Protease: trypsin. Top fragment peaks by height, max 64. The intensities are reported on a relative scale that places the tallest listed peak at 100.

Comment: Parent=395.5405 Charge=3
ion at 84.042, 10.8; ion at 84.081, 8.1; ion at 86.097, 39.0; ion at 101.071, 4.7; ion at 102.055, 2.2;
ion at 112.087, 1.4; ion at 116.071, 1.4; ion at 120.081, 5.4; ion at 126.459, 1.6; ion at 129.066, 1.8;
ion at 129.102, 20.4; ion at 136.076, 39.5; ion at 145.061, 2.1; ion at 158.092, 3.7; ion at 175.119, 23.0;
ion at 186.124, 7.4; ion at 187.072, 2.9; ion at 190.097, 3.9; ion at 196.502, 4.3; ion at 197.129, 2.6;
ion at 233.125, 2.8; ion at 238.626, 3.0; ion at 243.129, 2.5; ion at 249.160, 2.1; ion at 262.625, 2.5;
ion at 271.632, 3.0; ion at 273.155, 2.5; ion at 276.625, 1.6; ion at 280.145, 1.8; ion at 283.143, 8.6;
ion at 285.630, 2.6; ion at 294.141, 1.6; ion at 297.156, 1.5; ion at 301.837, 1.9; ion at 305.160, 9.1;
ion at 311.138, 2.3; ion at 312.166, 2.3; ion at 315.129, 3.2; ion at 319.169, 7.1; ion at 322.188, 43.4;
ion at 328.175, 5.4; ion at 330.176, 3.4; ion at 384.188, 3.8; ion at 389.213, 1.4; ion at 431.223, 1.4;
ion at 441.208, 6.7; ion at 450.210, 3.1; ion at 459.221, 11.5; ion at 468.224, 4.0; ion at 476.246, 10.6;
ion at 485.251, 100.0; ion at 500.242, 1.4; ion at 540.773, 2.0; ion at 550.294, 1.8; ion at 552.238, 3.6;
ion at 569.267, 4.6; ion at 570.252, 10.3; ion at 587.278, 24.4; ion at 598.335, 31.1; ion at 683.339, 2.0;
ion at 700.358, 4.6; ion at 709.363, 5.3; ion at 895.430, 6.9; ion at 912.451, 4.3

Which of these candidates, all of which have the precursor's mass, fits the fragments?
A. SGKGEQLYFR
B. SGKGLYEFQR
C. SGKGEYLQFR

Best fit: A
Matched b and y ions per candidate: 13 for A, 5 for B and 7 for C.

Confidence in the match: 99%
Interpreted peaks:
485.25  y3
322.19  y2
136.08  immonium Y
86.10  immonium L/I
598.34  y4
587.28  b6
175.12  y1
459.22  b5
570.25  b6-NH3
305.16  y2-NH3
283.14  internal YF-CO
84.08  immonium K-NH3
186.12  internal GK
895.43  y7-NH3
441.21  b5-H2O
120.08  immonium F
709.36  y5-NH3
101.07  immonium Q
569.27  b6-H2O
700.36  b7
912.45  y7
468.22  y3-NH3
158.09  y1-NH3
330.18  b4
315.13  internal GEQ
187.07  internal GE
285.63  b6-NH3^2
273.16  b3
243.13  y3^2
311.14  internal YF
312.17  b4-H2O
102.06  immonium E
145.06  b2
540.77  y9-NH3^2
683.34  b7-NH3
294.14  b6^2
112.09  immonium R-NH3
431.22  a5